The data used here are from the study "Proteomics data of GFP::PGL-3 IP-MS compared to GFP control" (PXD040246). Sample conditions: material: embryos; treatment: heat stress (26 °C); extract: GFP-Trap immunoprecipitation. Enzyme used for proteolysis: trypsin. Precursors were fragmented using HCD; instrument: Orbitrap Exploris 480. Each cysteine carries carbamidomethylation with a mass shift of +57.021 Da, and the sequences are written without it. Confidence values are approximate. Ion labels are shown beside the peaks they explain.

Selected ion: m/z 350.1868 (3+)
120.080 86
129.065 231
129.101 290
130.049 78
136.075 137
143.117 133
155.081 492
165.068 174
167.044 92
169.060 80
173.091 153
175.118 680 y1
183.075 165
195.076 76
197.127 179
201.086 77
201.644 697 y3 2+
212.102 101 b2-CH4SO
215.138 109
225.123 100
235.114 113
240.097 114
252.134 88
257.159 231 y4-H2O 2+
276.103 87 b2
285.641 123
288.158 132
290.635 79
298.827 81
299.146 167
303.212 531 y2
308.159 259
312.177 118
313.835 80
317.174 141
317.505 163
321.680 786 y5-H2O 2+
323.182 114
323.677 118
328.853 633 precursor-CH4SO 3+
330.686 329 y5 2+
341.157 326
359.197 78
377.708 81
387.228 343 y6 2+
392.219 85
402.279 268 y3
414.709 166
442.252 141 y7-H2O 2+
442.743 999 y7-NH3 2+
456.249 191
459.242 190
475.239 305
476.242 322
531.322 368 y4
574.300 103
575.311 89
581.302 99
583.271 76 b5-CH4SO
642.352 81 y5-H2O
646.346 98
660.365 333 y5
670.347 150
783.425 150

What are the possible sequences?
M[Oxidation]QLEEVKR (99%)

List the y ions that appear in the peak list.
y1, y2, y3, y4, y5 and y6.

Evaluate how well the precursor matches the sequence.
The expected m/z is 350.1867, making the error +0.3 ppm.